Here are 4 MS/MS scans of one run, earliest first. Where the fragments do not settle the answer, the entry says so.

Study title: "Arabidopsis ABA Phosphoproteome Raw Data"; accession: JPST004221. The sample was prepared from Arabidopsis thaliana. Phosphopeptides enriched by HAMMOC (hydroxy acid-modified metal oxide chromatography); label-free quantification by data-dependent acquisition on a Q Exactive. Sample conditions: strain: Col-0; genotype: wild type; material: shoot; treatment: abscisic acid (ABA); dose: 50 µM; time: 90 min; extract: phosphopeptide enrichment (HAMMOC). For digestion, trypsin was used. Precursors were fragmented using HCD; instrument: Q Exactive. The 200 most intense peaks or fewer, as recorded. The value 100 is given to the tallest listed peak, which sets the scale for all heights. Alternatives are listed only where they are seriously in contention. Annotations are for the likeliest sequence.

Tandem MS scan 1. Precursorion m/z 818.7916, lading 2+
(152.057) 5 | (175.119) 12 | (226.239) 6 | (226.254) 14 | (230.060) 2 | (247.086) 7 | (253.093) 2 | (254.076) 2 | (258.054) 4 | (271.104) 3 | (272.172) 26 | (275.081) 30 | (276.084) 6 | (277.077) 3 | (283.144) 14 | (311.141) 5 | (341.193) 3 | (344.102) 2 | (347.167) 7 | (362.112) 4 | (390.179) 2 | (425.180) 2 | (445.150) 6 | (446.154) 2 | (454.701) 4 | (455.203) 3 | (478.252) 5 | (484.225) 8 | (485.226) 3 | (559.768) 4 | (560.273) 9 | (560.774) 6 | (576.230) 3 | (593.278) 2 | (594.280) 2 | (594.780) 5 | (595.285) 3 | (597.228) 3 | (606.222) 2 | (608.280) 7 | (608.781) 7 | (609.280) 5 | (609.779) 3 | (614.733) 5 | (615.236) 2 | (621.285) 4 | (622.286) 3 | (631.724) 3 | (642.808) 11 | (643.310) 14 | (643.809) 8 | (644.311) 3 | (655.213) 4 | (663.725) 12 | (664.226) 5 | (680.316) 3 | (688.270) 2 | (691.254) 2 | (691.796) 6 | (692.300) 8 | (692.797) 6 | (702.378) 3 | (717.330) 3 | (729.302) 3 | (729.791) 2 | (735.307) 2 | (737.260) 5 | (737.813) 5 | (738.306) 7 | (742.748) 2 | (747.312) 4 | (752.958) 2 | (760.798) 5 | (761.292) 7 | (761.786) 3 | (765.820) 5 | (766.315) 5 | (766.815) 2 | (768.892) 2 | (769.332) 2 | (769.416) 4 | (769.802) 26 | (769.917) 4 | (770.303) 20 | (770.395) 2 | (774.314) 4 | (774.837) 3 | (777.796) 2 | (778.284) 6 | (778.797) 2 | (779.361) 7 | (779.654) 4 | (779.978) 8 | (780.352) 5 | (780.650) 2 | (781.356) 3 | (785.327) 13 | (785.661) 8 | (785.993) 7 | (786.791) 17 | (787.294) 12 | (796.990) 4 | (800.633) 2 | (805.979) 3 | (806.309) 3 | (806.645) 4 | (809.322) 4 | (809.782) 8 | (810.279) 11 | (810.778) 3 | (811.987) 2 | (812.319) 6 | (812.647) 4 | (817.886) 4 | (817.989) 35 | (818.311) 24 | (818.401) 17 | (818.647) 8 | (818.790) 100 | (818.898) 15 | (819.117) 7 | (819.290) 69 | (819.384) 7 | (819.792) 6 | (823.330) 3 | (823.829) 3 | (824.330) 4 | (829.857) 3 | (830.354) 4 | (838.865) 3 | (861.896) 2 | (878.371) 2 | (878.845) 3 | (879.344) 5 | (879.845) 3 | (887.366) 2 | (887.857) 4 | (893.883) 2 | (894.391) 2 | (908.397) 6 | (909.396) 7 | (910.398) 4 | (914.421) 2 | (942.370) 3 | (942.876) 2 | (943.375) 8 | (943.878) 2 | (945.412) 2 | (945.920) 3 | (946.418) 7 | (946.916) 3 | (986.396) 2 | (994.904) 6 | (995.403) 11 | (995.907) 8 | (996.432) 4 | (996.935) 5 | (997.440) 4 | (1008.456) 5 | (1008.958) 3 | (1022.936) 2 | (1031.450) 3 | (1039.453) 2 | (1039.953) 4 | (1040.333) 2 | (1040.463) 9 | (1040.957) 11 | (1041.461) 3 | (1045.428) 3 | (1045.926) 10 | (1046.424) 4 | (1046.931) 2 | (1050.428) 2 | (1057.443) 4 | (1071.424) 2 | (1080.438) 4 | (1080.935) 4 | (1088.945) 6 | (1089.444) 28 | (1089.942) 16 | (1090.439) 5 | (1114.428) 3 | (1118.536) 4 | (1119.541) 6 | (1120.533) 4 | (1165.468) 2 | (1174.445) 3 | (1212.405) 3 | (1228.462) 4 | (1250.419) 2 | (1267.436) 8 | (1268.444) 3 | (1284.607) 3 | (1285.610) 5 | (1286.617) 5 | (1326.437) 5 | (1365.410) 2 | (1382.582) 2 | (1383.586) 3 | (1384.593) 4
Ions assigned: y1 175.12, y2 272.17, a2 283.14, b2 311.14, y3-H3PO4 341.19, b3 425.18, y4-H3PO4 478.25, y4 576.23, y5-H3PO4 593.28, b5 597.23, y11-H3PO4++ 614.73, y11-H3PO4++ iso1 615.24, y11-CH4SO++ 631.72, y11-NH3++ 655.21, y11++ 663.73, y11++ iso1 664.23, y6-H3PO4 680.32, y12-H3PO4++ 688.27, y5 691.25, y12++ 737.26, prec-H3PO4++ 769.80, prec-H3PO4++ iso1 770.30, y6 778.28, prec-CH4SO++ 786.79, prec-CH4SO++ iso1 787.29, prec-H2O++ 809.78, prec-NH3++ 810.28, prec-NH3++ iso1 810.78, prec++ 818.79, prec++ iso1 819.29, prec++ iso2 819.79, y8-H3PO4 942.37, y8 1040.33, y10-H3PO4 1114.43, y10 1212.41, y11-H3PO4 1228.46, b11-H3PO4 1267.44, b11-H3PO4 iso1 1268.44, y11 1326.44, b11 1365.41
Likeliest peptide: YFNGDM[+15.9949]DSDHS[+79.9663]PR - highly likely, 95%
Chemical formula: C64H90N19O28PS
Monoisotopic mass: 1635.5661 Da
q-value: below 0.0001
Order taken from the database: G4-D5, M6-D7, H10-S11

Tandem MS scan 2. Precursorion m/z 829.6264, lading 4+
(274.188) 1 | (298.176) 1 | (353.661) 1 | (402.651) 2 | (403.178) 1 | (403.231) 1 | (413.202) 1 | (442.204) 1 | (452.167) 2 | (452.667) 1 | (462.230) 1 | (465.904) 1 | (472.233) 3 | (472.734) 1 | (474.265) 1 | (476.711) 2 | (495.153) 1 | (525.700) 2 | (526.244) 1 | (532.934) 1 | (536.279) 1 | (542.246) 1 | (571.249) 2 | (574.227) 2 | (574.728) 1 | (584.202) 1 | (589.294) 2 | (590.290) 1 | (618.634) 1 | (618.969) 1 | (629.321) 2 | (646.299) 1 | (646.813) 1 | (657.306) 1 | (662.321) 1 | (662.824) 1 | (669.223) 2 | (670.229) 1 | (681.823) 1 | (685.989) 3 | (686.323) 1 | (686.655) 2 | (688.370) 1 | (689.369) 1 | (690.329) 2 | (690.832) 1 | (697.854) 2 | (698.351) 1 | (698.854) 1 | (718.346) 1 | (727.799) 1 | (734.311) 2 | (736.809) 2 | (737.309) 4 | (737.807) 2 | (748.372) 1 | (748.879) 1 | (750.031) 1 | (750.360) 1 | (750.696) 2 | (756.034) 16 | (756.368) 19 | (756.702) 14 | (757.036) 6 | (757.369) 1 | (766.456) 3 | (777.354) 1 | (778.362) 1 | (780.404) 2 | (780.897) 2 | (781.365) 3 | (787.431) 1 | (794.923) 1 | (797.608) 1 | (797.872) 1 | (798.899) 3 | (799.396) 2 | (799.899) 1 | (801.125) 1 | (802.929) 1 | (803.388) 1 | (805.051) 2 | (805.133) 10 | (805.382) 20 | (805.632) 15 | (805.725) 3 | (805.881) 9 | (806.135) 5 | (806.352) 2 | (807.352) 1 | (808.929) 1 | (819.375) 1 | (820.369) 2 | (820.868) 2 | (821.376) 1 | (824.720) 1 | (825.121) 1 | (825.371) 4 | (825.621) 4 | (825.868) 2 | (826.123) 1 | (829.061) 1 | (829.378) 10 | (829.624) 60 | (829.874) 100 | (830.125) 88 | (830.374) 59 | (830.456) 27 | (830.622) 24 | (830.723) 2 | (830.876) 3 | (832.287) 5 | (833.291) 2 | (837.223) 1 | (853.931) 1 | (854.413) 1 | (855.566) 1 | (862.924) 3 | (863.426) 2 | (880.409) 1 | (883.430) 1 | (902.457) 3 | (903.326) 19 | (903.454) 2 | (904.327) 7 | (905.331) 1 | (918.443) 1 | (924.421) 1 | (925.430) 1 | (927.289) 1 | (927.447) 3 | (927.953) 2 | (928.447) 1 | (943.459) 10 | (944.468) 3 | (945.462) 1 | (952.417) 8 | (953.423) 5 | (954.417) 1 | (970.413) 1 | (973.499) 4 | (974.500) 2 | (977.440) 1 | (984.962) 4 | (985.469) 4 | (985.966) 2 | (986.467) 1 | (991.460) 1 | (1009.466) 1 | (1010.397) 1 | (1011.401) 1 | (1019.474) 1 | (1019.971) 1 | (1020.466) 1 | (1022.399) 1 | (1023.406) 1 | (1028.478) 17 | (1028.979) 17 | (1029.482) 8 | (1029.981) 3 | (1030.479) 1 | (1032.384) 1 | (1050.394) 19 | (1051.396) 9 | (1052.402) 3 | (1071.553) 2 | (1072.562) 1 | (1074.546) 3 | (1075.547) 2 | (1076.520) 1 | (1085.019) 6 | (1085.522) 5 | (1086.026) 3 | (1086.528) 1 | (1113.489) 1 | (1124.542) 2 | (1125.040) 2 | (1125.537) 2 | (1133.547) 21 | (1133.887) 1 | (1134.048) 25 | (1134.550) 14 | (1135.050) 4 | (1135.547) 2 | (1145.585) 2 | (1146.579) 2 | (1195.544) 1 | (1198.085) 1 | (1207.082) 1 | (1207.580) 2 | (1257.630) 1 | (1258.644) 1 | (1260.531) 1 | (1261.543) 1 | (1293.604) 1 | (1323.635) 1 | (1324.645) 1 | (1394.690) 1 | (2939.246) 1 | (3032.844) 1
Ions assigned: internal-PIS 298.18, b7-H3PO4++ 403.18, internal-PISD 413.20, b4-H3PO4 442.20, b7++ 452.17, b7++ iso1 452.67, y4 462.23, y8++ 472.23, y8++ iso1 472.73, b8-H3PO4++ 476.71, b8++ 525.70, internal-TTHW 526.24, y13+++ 532.93, y9++ 536.28, internal-PISDE 542.25, b5-H3PO4 571.25, b9++ 574.23, b9++ iso1 574.73, y15+++ 618.63, y15+++ iso1 618.97, y10++ 629.32, b5 669.22, b5 iso1 670.23, y17+++ 685.99, y17+++ iso1 686.32, y17+++ iso2 686.66, y11++ 697.85, y11++ iso1 698.35, y11++ iso2 698.85, y6 718.35, b6-H3PO4 734.31, y12++ 748.37, y12++ iso1 748.88, y19+++ 756.03, y19+++ iso1 756.37, y19+++ iso2 756.70, y19+++ iso3 757.04, y13++ 798.90, y13++ iso1 799.40, y13++ iso2 799.90, y20+++ 805.05, prec-H3PO4++++ 805.13, prec-H3PO4++++ iso1 805.38, prec-H3PO4++++ iso2 805.63, prec-H3PO4++++ iso3 805.88, prec-H2O++++ 825.12, prec-NH3++++ 825.37, prec-NH3++++ iso1 825.62, prec-NH3++++ iso2 825.87, prec-NH3++++ iso3 826.12, prec++++ 829.62, prec++++ iso1 829.87, prec++++ iso2 830.13, prec++++ iso3 830.37, b6 832.29, b6 iso1 833.29, y14-NH3++ 854.41, y14++ 862.92, y14++ iso1 863.43, b7 903.33, b7 iso1 904.33, b7 iso2 905.33, y15-H2O++ 918.44, y15++ 927.45, y15++ iso1 927.95, y15++ iso2 928.45, y8 943.46, y8 iso1 944.47, y8 iso2 945.46, b8-H3PO4 952.42, b8-H3PO4 iso1 953.42, y16++ 984.96, y16++ iso1 985.47, y16++ iso2 985.97, y16++ iso3 986.47, y17-H2O++ 1019.47, y17-H2O++ iso1 1019.97, y17-H2O++ iso2 1020.47, a8 1022.40, a8 iso1 1023.41, y17++ 1028.48, y17++ iso1 1028.98, y17++ iso2 1029.48, y17++ iso3 1029.98, b8-H2O 1032.38, b8 1050.39, b8 iso1 1051.40, b8 iso2 1052.40, y9 1071.55, y9 iso1 1072.56, y18++ 1085.02, y18++ iso1 1085.52, y18++ iso2 1086.03, y18++ iso3 1086.53, y19-H2O++ 1124.54, y19-H2O++ iso1 1125.04, y19-H2O++ iso2 1125.54, y19++ 1133.55, y19++ iso1 1134.05, y19++ iso2 1134.55, y19++ iso3 1135.05, y20-H2O++ 1198.09, y20++ 1207.08, y20++ iso1 1207.58, y10 1257.63, y10 iso1 1258.64, b10 1260.53, b10 iso1 1261.54, y11 1394.69
Likeliest peptide: RSES[+79.9663]EYAFPISDEQTTHWKPQQQASER - about even, 50%; alternatively RS[+79.9663]ESEYAFPISDEQTTHWKPQQQASER - about even, 45%
The doubt is over which residue is modified.

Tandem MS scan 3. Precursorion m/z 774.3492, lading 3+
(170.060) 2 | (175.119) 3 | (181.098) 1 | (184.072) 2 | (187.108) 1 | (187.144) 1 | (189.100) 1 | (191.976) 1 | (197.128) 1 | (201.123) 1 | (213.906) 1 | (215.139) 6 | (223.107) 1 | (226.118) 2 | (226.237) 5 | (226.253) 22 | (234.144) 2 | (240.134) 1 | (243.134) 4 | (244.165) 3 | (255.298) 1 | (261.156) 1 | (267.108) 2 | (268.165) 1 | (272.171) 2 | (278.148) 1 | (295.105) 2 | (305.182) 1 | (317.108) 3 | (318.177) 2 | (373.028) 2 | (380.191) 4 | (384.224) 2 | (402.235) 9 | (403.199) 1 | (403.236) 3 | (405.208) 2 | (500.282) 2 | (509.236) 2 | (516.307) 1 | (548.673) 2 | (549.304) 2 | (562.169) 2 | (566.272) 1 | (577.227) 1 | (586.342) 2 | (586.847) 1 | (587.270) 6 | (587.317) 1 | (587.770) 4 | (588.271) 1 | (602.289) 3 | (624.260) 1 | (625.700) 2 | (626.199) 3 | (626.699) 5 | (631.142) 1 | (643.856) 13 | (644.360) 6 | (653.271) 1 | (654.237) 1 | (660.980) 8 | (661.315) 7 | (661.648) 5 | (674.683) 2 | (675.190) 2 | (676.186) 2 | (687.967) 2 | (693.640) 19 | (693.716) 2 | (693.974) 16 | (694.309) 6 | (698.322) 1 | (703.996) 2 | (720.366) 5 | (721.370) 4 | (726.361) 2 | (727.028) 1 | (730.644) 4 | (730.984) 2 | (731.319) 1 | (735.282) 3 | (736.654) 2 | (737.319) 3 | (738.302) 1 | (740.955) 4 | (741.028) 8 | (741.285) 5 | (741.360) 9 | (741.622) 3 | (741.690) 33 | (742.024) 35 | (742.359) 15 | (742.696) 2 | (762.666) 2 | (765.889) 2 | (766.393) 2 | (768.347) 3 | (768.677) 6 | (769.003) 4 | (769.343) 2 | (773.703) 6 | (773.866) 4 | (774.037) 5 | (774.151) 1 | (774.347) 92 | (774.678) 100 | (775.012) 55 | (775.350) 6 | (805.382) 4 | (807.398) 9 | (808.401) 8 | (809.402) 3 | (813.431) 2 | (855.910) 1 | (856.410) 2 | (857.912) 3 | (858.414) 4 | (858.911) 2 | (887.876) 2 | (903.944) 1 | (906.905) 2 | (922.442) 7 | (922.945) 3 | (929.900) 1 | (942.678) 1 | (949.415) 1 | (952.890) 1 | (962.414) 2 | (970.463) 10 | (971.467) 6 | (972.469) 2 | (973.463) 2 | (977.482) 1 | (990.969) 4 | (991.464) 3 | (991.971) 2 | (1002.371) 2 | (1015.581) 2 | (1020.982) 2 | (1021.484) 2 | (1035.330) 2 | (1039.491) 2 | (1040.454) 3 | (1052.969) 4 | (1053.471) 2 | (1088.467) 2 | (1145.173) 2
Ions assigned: a2 215.14, b2 243.13, y2 261.16, y3 318.18, b3 380.19, y4 405.21, y5-H2O 500.28, b4 509.24, y11++ 586.34, y11++ iso1 586.85, b5 624.26, y12++ 643.86, y12++ iso1 644.36, b11-H3PO4++ 653.27, y18+++ 693.64, y18+++ iso1 693.97, y18+++ iso2 694.31, y19+++ 736.65, prec-H3PO4+++ 741.69, prec-H3PO4+++ iso1 742.02, prec-H3PO4+++ iso2 742.36, prec-H3PO4+++ iso3 742.70, y14++ 765.89, y14++ iso1 766.39, prec-H2O+++ 768.35, prec-NH3+++ 768.68, prec+++ 774.35, prec+++ iso1 774.68, prec+++ iso2 775.01, prec+++ iso3 775.35, y16-H3PO4++ 857.91, y16-H3PO4++ iso1 858.41, y16-H3PO4++ iso2 858.91, y16++ 906.91, y17-H3PO4++ 922.44, y17-H3PO4++ iso1 922.95, y17-H2O++ 962.41, y18-H3PO4++ 990.97, y18-H3PO4++ iso1 991.46, y18-H3PO4++ iso2 991.97, y10 1015.58, b8 1035.33
Likeliest peptide: IEHEDS[+79.9663]EDDRPLSSILSGNK - almost certain, 99%
Chemical formula: C92H150N27O41P
Monoisotopic mass: 2320.0220 Da
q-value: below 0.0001
Order taken from the database: E7-D8, P11-L16, N19-K20

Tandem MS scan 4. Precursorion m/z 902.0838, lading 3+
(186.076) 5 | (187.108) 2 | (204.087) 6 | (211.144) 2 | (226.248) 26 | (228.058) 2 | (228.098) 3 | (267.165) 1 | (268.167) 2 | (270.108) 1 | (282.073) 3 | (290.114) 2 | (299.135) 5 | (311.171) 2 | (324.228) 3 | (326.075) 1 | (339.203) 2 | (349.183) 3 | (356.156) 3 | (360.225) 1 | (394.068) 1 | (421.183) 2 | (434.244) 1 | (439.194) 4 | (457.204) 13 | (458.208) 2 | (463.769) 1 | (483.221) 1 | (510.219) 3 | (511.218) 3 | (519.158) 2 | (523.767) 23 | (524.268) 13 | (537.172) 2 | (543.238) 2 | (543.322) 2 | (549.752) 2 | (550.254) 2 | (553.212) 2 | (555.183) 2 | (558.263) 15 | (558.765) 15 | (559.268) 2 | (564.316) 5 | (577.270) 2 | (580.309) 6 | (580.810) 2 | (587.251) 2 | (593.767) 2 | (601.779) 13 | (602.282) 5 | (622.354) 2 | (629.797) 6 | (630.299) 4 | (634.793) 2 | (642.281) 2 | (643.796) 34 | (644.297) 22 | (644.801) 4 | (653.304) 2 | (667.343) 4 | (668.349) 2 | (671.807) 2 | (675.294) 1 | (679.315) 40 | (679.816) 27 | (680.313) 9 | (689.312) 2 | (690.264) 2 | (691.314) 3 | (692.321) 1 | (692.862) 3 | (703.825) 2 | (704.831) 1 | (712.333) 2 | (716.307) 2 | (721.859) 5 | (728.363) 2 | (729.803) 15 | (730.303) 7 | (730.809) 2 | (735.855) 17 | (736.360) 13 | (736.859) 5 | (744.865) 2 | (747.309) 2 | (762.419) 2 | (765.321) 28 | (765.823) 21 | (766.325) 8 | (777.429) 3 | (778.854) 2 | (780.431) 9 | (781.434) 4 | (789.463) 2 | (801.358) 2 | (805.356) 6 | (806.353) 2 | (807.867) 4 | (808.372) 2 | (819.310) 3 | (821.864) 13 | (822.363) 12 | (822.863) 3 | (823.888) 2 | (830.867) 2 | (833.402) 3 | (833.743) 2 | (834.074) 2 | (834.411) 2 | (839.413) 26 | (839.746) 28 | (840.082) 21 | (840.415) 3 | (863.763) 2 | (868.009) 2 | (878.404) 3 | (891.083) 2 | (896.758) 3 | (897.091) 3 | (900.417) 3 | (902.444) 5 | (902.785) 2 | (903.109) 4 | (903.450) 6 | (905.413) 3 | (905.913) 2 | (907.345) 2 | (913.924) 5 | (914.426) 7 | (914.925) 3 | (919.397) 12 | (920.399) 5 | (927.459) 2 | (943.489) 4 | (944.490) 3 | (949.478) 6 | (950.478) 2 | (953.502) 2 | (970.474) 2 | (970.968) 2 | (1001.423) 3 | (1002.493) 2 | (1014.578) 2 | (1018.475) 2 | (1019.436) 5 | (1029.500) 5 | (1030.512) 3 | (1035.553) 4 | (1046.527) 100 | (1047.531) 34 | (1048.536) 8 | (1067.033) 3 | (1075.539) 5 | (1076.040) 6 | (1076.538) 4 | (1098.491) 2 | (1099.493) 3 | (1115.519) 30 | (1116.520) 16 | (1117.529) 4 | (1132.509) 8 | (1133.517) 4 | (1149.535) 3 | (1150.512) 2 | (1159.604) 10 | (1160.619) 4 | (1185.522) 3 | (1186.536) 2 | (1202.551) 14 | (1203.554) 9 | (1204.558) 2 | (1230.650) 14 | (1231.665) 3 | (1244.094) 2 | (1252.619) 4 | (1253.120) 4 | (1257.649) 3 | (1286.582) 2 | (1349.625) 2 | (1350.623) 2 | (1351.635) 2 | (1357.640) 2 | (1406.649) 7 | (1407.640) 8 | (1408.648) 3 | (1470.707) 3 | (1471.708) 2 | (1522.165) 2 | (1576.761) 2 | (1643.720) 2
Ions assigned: b3-H3PO4 228.10, b4-H3PO4 299.14, internal-PVN 311.17, internal-PLI 324.23, b3 326.08, y3 349.18, b5-H3PO4 356.16, b6-H3PO4 457.20, b6-H3PO4 iso1 458.21, b6-H2O 537.17, y10-NH3++ 549.75, y10-NH3++ iso1 550.25, b6 555.18, y10++ 558.26, y10++ iso1 558.77, y10++ iso2 559.27, y5 577.27, y11++ 601.78, y11++ iso1 602.28, internal-PVNNNN 653.30, b8-H3PO4 667.34, b8-H3PO4 iso1 668.35, y6 691.31, y6 iso1 692.32, y13++ 703.83, b8-H2O 747.31, b8 765.32, b8 iso1 766.33, b9-H3PO4 780.43, b9-H3PO4 iso1 781.43, y7 805.36, y7 iso1 806.35, y16-NH3++ 823.89, b9 878.40, y17-NH3++ 905.41, y17-NH3++ iso1 905.91, y17++ 913.92, y17++ iso1 914.43, y17++ iso2 914.93, y8 919.40, y8 iso1 920.40, b10-H3PO4 943.49, b10-H3PO4 iso1 944.49, y18++ 970.47, y18++ iso1 970.97, y9 1018.48, y20-NH3++ 1067.03, y20++ 1075.54, y20++ iso1 1076.04, y20++ iso2 1076.54, y10-NH3 1098.49, y10-NH3 iso1 1099.49, y10 1115.52, y10 iso1 1116.52, y10 iso2 1117.53, b12 1185.52, b12 iso1 1186.54, y11 1202.55, y11 iso1 1203.55, y11 iso2 1204.56, b14-H3PO4 1257.65, y12 1349.63, y12 iso1 1350.62, y12 iso2 1351.64, y13 1406.65, y13 iso1 1407.64, y13 iso2 1408.65, y15 1576.76
Likeliest peptide: S[+79.9663]ASAGTPLIYSGLGFSPVNNNNNSSR - about even, 40%; alternatively SAS[+79.9663]AGTPLIYSGLGFSPVNNNNNSSR - less likely, 35%; alternatively SASAGT[+79.9663]PLIYSGLGFSPVNNNNNSSR - less likely, 25%
The doubt is over which residue is modified.